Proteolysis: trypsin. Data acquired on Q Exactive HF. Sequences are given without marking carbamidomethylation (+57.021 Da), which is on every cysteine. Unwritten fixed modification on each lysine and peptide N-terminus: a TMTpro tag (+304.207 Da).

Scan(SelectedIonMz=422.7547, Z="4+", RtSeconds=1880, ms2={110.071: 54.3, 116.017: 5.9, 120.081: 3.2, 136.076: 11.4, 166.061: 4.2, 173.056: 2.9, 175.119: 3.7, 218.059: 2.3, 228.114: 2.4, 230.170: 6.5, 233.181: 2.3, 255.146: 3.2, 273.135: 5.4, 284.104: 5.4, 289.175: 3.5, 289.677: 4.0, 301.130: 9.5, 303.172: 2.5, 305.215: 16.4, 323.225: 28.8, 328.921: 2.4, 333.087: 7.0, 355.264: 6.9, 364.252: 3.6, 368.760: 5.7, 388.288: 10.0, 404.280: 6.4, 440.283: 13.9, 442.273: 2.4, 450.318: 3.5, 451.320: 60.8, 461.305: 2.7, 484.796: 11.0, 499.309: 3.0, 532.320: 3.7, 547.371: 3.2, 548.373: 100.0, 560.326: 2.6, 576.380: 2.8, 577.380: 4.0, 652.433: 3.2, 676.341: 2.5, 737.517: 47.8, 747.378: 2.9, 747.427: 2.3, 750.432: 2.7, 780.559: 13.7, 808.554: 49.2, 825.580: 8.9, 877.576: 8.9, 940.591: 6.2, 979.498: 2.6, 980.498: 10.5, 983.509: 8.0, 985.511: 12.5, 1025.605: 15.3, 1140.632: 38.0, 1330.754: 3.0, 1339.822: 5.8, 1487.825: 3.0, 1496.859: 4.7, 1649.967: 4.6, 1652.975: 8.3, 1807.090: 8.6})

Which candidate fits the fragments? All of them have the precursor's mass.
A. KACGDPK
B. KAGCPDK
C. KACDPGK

Answer: A, KACGDPK. Compare the matched b and y ions: 7 for A, 4 for B and 4 for C.

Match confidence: 99%
Marked peaks:
173.056,internal GD
218.059,internal CG
305.215,whole tag
333.087,internal CGD
451.320,y1
484.796,b3++
548.373,y2
737.517,b1
780.559,a2
808.554,b2
940.591,a3
1025.605,b4
1140.632,b5